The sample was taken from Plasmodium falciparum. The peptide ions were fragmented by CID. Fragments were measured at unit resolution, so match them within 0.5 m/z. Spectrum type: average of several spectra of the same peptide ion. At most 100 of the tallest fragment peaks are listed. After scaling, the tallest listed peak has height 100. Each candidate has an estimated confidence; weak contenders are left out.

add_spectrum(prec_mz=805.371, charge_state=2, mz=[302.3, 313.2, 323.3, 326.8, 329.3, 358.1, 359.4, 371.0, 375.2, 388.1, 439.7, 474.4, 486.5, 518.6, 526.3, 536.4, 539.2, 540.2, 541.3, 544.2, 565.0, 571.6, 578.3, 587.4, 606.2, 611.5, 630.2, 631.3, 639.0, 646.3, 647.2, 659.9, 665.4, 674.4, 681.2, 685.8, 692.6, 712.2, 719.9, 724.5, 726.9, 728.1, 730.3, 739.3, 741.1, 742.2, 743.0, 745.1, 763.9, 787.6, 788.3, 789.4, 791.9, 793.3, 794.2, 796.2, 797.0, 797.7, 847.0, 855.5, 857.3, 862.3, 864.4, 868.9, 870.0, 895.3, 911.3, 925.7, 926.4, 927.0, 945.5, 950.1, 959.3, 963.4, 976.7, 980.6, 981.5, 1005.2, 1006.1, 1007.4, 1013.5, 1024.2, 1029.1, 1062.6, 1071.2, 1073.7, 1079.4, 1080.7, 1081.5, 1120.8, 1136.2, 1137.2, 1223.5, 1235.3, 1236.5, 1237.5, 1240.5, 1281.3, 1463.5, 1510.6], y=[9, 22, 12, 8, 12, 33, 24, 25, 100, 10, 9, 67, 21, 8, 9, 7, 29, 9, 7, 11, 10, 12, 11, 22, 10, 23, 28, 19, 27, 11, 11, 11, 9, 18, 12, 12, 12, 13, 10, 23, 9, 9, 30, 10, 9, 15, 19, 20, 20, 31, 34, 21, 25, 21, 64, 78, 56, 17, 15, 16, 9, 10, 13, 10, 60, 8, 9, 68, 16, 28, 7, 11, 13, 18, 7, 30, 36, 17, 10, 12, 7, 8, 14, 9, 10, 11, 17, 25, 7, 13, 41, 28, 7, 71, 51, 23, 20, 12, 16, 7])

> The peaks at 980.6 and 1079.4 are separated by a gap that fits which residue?
The interval measures 98.8 and matches valine (V), residue mass 99.1.

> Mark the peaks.
375.2 is y3, 388.1 is b3, 474.4 is y4, 587.4 is y5, 630.2 is b5, 793.3 is b6, 796.2 is precursor-H2O++, 963.4 is y8-NH3, 980.6 is y8, 1062.6 is y9-NH3, 1079.4 is y9, 1136.2 is b9, 1137.2 is b9 isotope, 1463.5 is b12

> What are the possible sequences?
#1 C(+57.02)NLC(+39.99)VYTEIVNNK [99%]

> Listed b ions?
b3, b5, b6, b9 and b12.

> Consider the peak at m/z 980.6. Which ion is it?
You are looking at y8 at m/z 980.6, which corresponds to the last 8 residues (YTEIVNNK), charge 1+.